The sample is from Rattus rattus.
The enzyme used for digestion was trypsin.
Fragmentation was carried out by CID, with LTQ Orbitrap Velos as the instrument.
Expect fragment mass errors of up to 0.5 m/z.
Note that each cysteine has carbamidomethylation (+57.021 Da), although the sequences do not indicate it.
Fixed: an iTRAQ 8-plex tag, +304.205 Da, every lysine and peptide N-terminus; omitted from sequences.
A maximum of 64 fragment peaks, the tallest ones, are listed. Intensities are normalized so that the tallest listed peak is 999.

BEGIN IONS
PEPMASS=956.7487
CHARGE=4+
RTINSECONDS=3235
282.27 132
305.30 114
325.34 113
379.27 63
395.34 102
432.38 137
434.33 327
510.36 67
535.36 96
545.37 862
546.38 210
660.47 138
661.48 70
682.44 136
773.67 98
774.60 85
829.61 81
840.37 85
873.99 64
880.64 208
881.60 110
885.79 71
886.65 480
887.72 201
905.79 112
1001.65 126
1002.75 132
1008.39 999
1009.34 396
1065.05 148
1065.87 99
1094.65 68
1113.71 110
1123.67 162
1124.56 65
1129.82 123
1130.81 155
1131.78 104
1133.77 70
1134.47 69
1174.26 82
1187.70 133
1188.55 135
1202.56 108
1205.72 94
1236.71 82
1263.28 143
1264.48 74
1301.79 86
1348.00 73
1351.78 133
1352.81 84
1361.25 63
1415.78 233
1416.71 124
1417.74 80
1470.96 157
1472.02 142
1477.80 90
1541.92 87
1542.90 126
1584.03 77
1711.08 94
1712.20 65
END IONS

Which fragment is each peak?
y4 (432.38) | y5 +L (545.37) | y6 +D (660.47) | y7 +I (773.67) | y8 +L (886.65) | y9 +D (1001.65) | y10 +E (1130.81) | y15 2+ (1008.39) | y16 2+ +L (1065.05) | b1 +E (434.33) | b2 +T (535.36) | b3 +F (682.44) | b4 +M(ox) (829.61) | b7 +DNE (1187.70) | b9 +ID (1415.78) | b13 2+ (905.79) | b18 2+ (1348.00) | y10-NH3 (1113.71) | y5 13C (546.38) | y6 13C (661.48) | y8 13C (887.72) | b9 13C (1416.71)

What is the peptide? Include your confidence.
ETFM(ox)DNEIDGSHLPNLQKEDLIDLGVTR (high, 99%)